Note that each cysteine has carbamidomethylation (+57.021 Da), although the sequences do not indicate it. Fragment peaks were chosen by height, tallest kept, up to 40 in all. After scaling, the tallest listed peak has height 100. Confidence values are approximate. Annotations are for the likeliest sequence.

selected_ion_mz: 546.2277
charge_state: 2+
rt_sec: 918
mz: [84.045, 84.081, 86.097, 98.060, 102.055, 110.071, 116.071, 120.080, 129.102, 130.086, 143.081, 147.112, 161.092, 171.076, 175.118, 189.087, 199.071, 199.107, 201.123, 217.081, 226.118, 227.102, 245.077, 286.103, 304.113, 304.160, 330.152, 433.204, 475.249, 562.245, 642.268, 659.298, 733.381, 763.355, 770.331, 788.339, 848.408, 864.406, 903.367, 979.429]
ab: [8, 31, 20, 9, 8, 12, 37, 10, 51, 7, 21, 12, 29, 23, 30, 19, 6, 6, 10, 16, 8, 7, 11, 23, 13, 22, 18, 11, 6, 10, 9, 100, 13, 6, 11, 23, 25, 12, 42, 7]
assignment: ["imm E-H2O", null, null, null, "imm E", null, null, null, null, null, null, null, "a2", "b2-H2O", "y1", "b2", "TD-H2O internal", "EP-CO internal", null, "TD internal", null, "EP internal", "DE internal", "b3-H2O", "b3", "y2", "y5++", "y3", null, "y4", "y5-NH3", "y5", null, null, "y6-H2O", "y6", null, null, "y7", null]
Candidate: STDEPEEER
Est. probability: 99%
Not ruled out: -
Formula: C42H66N12O22
Calculated mass: 1090.4415 Da
Bond coverage: 7 of 8
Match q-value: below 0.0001
Residues whose order the peaks leave open: S1-T2

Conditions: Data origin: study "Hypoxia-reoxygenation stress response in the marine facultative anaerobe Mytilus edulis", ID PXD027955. Taxon: Mytilus edulis. Protein cleavage by trypsin. Mass spectrometer: Q Exactive.